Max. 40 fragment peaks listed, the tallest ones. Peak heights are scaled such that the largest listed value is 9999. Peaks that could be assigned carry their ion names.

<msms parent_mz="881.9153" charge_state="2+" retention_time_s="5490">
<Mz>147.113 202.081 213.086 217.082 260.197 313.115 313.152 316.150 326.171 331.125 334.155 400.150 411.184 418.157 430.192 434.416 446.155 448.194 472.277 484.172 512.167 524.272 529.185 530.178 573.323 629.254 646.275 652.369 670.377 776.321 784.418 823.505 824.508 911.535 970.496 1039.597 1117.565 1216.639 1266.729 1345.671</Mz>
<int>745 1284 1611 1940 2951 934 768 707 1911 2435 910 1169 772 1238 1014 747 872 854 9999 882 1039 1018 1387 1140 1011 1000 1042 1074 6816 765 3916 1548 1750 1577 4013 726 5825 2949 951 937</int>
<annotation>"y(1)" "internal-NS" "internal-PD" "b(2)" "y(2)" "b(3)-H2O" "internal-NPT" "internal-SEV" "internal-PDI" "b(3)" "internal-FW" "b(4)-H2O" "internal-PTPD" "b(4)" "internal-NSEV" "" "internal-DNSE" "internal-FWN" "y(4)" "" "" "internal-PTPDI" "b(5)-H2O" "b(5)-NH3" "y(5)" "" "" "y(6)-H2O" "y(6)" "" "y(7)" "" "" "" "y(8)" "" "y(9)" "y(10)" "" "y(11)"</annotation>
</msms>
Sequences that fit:
1) TDNSEVFWNPTPDIK [confident]
Modified residues: none
Monoisotopic mass: 1761.8210 Da
Error: -2.8 ppm
Intensity explained: 84%
Backbone bonds with an ion: 12 of 14
Source protein: Oxysterol-binding protein-related protein 8 (OSBPL8, Q9BZF1)
Measured neutral mass: 1761.816 Da
Residues the ladder does not order: T1-D2, P12-D13

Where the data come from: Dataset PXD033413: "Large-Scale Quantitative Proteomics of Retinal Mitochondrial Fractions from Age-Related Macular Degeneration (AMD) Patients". The sample was sourced from Homo sapiens. Recorded for this sample: material: retinal pigment epithelium, organelle-enriched fraction; clinical group: no AMD (Minnesota Grading System stage 1). Peptides were produced with trypsin as the protease. What were the spectra measured on? Orbitrap Fusion Lumos.